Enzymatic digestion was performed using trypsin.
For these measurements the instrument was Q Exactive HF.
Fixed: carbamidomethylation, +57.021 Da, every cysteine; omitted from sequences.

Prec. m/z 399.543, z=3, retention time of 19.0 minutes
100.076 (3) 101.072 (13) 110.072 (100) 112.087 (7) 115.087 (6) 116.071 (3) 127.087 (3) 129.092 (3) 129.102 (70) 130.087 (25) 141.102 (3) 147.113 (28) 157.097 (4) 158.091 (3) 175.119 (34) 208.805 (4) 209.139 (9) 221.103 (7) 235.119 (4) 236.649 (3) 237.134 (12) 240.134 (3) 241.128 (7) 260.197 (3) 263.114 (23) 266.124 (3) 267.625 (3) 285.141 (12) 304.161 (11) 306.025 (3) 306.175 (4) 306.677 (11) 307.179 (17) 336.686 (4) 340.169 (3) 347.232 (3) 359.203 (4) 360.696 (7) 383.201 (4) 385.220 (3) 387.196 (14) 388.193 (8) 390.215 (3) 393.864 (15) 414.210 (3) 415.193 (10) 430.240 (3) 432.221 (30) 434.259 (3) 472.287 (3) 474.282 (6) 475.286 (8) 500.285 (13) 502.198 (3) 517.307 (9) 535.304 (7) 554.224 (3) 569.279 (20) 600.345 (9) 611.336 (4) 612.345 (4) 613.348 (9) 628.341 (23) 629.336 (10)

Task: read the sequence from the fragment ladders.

Precursor: m/z 399.543; charge: 3+; neutral mass: 1195.607 Da.

y ions read from the C-terminal end; the starting point is water plus a proton (19.018):
y1 175.119: +156.101 = R
y2 304.161: +129.042 = E
y3 432.221: +128.060 = Q
y4 569.279: +137.058 = H
Gap between the last y ion and the whole peptide (MH+): 627.34 = a gap that this step does not resolve

From a start of one proton (1.007), the b ions read from the N-terminal end:
b ion 387.196: +386.189 = a gap that this step does not resolve
b ion 500.285: +113.089 = L/I
b ion 628.341: +128.056 = Q

These singly charged ions give only part of the sequence: {386.189}LQHQER. L stands for leucine or isoleucine, which have the same mass.

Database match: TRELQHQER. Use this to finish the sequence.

386.189: TRE, 386.191 by calculation
Total: 1195.606 Da calculated, 1195.607 Da from the precursor.

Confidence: 99%
Peak identities:
101.072  immonium Q
110.072  immonium H
112.087  immonium R-NH3
158.091  y1-NH3
175.119  y1
241.128  b2-NH3
266.124  internal QH
285.141  y4++
304.161  y2
340.169  y5-H2O++
359.203  a3
383.201  b6++
387.196  b3
393.864  prec-NH3+++
414.210  y3-H2O
415.193  y3-NH3
432.221  y3
472.287  a4
500.285  b4
569.279  y4
600.345  a5
628.341  b5